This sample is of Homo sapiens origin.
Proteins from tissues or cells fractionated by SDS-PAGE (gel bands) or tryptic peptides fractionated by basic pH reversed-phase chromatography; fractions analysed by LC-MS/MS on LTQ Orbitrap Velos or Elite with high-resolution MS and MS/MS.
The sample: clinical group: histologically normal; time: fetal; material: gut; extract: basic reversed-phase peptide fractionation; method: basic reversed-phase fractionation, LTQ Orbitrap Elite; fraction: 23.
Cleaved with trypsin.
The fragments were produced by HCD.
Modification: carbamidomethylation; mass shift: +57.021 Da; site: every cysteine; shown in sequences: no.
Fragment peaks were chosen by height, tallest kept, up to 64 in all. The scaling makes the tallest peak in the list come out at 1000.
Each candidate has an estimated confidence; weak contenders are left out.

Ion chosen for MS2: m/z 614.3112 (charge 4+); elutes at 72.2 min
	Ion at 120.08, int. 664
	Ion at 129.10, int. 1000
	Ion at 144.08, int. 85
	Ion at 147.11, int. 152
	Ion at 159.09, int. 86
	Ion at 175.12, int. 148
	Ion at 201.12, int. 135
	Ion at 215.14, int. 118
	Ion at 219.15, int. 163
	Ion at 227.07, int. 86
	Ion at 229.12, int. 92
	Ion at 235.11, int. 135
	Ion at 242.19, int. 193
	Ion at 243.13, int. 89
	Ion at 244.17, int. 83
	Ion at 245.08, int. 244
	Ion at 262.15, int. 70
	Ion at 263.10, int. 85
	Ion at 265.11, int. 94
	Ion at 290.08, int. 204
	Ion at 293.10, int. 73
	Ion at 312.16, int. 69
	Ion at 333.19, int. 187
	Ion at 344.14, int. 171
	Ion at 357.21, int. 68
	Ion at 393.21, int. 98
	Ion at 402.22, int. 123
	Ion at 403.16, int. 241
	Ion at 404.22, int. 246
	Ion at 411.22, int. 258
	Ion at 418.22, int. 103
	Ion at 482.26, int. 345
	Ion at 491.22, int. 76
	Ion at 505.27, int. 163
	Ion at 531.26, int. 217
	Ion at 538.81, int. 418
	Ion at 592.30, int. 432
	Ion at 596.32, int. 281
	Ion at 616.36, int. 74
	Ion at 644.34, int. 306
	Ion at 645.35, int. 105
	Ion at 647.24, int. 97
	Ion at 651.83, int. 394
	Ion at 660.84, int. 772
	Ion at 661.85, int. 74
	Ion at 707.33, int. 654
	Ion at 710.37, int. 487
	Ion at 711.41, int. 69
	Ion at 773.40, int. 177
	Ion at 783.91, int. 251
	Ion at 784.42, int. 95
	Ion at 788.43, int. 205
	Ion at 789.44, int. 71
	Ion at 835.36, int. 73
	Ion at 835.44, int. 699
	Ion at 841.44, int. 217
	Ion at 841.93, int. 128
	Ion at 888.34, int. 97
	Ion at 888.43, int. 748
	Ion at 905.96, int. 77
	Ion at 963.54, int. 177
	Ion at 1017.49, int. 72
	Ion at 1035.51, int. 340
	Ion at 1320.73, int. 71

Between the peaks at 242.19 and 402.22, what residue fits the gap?
The interval measures 160.03 and matches cysteine (C) with carbamidomethylation, residue mass 160.03.

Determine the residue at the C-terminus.
Arginine, written R.

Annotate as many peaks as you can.
ion	m/z
y1 +R	175.12
y2 +S	262.15
y3 +A	333.19
y4 +A	404.22
y5 +T	505.27
y6 +S	592.30
y7 +D	707.33
y8++ +K	418.22
y9++ +K	482.26
y10++ +L	538.81
y11++ +D	596.32
y12++ +E	660.84
y13++ +V	710.37
y14++ +F	783.91
b2 +KL	242.19
b3 +C	402.22
b4 +E	531.26
b5 +L	644.34
y12-H2O++	651.83
b17-NH3++	1017.49
int VE-CO	201.12
int EL-CO	215.14
int ED-H2O	227.07
int VE	229.12
int DF-CO	235.11
int EL	243.13
int ED	245.08
int DF	263.10
int CE	290.08
int VED	344.14
int DLK	357.21
int LCE	403.16
int EDFV	491.22
imm(F)	120.08

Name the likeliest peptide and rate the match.
KLCELEDFVEDLKKDSTAASR (confident, 99%)

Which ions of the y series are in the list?
y1, y2, y3, y4, y5, y6, y7, y8, y9, y10, y11, y12, y13 and y14.

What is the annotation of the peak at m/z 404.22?
The identity of the m/z 404.22 peak is y4: the last 4 residues (AASR), charge 1+.

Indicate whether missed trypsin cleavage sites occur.
The enzyme failed to cut after K1, K13 and K14, giving a count of 3.

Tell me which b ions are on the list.
b2, b3, b4 and b5.